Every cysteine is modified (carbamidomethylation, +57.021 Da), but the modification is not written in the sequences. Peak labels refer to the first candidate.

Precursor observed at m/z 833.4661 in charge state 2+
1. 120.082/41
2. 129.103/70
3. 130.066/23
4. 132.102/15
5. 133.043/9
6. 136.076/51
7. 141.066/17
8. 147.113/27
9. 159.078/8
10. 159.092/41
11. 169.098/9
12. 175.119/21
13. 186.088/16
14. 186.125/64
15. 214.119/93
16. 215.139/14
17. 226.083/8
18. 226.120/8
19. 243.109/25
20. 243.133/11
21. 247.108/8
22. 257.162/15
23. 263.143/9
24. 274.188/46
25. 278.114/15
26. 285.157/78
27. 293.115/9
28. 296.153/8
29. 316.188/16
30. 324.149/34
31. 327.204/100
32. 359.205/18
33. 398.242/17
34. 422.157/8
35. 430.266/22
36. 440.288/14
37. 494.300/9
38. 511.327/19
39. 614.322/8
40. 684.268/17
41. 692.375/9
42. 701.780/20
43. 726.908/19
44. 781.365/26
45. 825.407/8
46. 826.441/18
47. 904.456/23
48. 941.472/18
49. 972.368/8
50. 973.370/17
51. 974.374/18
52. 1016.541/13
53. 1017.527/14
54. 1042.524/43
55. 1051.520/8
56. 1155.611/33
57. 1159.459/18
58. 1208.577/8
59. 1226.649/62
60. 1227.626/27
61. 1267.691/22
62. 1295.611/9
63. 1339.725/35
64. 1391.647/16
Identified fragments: y(1)-H2O = 129.103, y(1) = 147.113, a(2) = 186.125, b(2) = 214.119, b(3) = 327.204, b(4) = 440.288, b(5)-NH3 = 494.300, b(5) = 511.327, y(14)++ = 726.908, y(8) = 826.441, y(9) = 941.472, y(10) = 1042.524, y(11) = 1155.611, y(12) = 1226.649, y(13) = 1339.725
Candidate: NVLIALTDGHASDLVK
Certainty: very strong
Modified residues: none; Explained intensity: 41%; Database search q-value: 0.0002; Protein's organism: Nematostella vectensis; Measured neutral mass: 1664.918 Da; Order not shown by the fragments: N1-V2, G9-V15
Further peaks fit a co-eluting peptide: KLQDEFPDFVGDVR [z=2] - y(1) = 175.119, y(2) = 274.188, y(6) = 692.375, y(8) = 904.456, y(9) = 1051.520, b(12) = 1391.647

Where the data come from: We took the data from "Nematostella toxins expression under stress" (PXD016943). The sample was obtained from Nematostella vectensis. Experimental condition: material: whole polyps (3 females pooled); strain: North Carolina population; treatment: control (20 °C, normal conditions). Proteins were digested with trypsin. How were the spectra acquired? On Q Exactive, using HCD.